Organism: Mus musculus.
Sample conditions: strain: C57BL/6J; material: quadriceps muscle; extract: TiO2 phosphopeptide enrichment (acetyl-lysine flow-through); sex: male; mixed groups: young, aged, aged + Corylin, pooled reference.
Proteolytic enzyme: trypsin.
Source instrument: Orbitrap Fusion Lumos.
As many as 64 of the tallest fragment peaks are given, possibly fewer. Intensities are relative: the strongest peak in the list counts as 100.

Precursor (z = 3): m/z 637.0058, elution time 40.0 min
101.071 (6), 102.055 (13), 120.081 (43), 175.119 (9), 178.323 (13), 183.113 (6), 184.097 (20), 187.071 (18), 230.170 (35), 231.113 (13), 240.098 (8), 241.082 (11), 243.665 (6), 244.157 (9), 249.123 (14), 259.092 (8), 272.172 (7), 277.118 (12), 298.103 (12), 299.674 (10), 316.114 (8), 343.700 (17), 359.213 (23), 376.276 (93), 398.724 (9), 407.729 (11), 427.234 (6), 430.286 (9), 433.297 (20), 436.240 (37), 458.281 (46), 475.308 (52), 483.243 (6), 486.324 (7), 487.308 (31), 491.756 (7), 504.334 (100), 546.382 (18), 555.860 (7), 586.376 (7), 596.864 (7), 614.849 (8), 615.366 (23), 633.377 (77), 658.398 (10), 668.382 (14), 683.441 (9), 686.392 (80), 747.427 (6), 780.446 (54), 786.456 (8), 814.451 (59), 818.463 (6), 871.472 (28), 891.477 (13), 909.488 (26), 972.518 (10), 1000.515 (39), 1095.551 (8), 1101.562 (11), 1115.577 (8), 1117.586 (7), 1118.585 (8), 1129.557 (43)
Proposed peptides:
1. [TMT6plex]-EVK[Succinyl]QGEEFEQK[TMT6plex] (fairly high)
Elemental formula: C78[13C]8H135N17[15N]2O29
Theoretical neutral mass: 1907.9882 Da
Error: +3.8 ppm
Backbone bonds with an ion: 10 of 10
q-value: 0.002
Source protein: Adenylate kinase isoenzyme 1 (Ak1, Q9R0Y5)
Observed mass: 1907.996 Da
Order not fixed by the main ion series: none
Ions assigned:
376.28	y1
504.33	y2
633.38	y3
780.45	y4
909.49	y5
1095.55	y7
359.21	b1
458.28	b2
686.39	b3
343.70	b3^2
814.45	b4
407.73	b4^2
871.47	b5
436.24	b5^2
1000.52	b6
1129.56	b7
486.32	y2-H2O
487.31	y2-NH3
244.16	y2-NH3^2
615.37	y3-H2O
891.48	y5-H2O
668.38	b3-H2O
398.72	b4-H2O^2
427.23	b5-H2O^2
491.76	b6-H2O^2
430.29	a2
658.40	a3
786.46	a4
972.52	a6
1101.56	a7
187.07	int(GE)
241.08	int(EE-H2O)
249.12	int(EF-CO)
259.09	int(EE)
277.12	int(EF)
298.10	int(GEE-H2O)
316.11	int(GEE)
101.07	imm(Q)
102.06	imm(E)
120.08	imm(F)
230.17	intact tag